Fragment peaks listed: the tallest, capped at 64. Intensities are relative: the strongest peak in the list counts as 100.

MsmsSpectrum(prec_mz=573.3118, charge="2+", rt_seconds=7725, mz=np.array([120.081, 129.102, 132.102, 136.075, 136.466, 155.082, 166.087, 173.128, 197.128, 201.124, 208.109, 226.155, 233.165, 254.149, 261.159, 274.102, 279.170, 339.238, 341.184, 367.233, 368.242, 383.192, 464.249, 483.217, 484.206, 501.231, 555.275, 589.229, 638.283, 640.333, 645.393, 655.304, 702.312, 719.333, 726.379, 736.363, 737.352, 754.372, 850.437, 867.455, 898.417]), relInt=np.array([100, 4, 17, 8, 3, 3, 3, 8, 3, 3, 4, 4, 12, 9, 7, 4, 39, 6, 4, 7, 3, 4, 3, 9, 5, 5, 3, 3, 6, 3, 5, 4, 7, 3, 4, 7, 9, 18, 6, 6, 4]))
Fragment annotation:
y1 +L: 132.102
y2 +F: 279.170
y6: 645.393
b3 +EGS: 274.102
b5 +LN: 501.231
b7 +PG: 655.304
b8 +V: 754.372
b9 +I: 867.455
y2-H2O: 261.159
b5-H2O: 483.217
b5-NH3: 484.206
b7-NH3: 638.283
b8-H2O: 736.363
b8-NH3: 737.352
b9-NH3: 850.437
a8: 726.379
internal-PG: 155.082
internal-SL-CO: 173.128
internal-SL: 201.124
internal-PGV: 254.149
internal-PGVI: 367.233
imm(F): 120.081
Best candidate: EGSLNPGVIFL, 99%
Mods: none | Molecular formula: C53H84N12O16 | Error: -3.3 ppm | Share of listed intensity explained: 77% | Cleavages seen: 6 of 10 | Protein: MKI67 FHA domain-interacting nucleolar phosphoprotein (Nifk, G3H134) | Organism: Cricetulus griseus | Observed mass: 1144.609 Da | Cleavage: one end was not made by the enzyme | Order not shown by the fragments: E1-S3, L4-N5, P6-G7

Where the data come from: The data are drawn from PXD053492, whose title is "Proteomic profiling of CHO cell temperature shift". organism=Cricetulus griseus. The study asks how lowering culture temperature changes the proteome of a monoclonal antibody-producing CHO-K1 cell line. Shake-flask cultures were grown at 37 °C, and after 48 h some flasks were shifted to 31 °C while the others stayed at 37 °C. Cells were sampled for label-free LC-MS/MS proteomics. Experimental condition: strain: CHO-K1 (monoclonal antibody producing); material: cells; medium: SFM-II; treatment: 37 °C (no shift). The digest was prepared with trypsin. Acquisition details: instrument Orbitrap Eclipse, fragmentation HCD.